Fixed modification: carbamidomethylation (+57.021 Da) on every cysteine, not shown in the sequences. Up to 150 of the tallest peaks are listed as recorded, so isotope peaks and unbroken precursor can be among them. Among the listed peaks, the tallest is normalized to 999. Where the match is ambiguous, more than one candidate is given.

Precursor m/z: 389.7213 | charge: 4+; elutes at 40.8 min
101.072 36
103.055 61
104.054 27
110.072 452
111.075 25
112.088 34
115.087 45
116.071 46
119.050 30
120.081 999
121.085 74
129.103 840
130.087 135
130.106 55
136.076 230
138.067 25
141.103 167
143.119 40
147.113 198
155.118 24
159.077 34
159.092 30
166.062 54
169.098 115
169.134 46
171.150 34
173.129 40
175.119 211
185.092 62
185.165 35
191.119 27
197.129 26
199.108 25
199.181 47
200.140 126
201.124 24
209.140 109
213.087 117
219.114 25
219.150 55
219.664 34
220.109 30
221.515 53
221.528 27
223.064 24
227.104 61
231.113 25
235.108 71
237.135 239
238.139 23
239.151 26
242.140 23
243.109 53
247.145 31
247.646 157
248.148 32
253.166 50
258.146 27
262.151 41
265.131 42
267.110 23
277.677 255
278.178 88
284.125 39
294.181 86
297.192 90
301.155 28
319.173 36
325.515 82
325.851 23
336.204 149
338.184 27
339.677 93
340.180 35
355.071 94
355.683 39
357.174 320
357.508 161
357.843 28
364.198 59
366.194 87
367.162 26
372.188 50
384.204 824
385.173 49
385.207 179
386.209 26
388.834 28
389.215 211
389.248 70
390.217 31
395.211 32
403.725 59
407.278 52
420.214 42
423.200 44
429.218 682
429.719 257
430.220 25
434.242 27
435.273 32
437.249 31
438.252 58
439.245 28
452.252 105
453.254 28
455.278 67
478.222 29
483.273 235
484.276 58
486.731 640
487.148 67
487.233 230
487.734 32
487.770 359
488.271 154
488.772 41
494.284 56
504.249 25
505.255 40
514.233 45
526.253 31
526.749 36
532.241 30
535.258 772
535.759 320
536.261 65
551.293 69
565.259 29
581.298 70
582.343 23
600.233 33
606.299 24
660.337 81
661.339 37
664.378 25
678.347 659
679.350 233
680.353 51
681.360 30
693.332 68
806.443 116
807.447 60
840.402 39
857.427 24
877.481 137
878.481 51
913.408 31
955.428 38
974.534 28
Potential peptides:
1) FVHVVPAKPEGTFK	99%
PTMs: none | Elemental formula: C75H114N18O18 | Monoisotopic mass: 1554.8558 Da | Mass error: +0.2 ppm | Explained intensity: 47% | Source protein: Large ribosomal subunit protein bL27m (MRPL27, Q9P0M9) | Position in protein: 130-143
Fragment assignments: 110.072 = H immonium; 111.075 = H immonium M+1; 120.081 = F immonium; 121.085 = F immonium M+1; 129.103 = y1-H2O; 130.087 = y1-NH3; 130.106 = y1-H2O M+1; 147.113 = y1; 219.150 = a2; 242.140 = b4^2; 247.145 = b2; 284.125 = int PEG; 294.181 = y2; 297.192 = int PAK; 325.515 = y9^3; 325.851 = y9^3 M+1; 336.204 = int VHV; 339.677 = y6^2; 340.180 = y6^2 M+1; 366.194 = b3-H2O; 384.204 = b3; 385.173 = int PEGT; 385.207 = b3 M+1; 386.209 = b3 M+2; 395.211 = y7-NH3^2; 403.725 = y7^2; 434.242 = y4-H2O; 435.273 = int VHVV; 437.249 = y12^3; 439.245 = y8^2; 452.252 = y4; 453.254 = y4 M+1; 455.278 = a4; 483.273 = b4; 484.276 = b4 M+1; 487.770 = y9^2; 488.271 = y9^2 M+1; 488.772 = y9^2 M+2; 532.241 = int PEGTF; 581.298 = y5; 582.343 = b5; 660.337 = y6-H2O; 661.339 = y6-H2O M+1; 678.347 = y6; 679.350 = y6 M+1; 680.353 = y6 M+2; 681.360 = y6 M+3; 806.443 = y7; 807.447 = y7 M+1; 877.481 = y8; 878.481 = y8 M+1; 974.534 = y9

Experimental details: The sample originates from Homo sapiens. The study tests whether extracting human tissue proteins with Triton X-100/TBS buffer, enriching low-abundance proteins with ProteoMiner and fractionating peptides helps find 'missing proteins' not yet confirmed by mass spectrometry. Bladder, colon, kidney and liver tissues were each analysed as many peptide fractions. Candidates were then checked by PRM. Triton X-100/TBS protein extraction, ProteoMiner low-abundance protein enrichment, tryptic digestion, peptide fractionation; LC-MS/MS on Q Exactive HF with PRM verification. Sample conditions: material: bladder tissue; method: LC-MS/MS, Q Exactive HF. Fragmentation = HCD.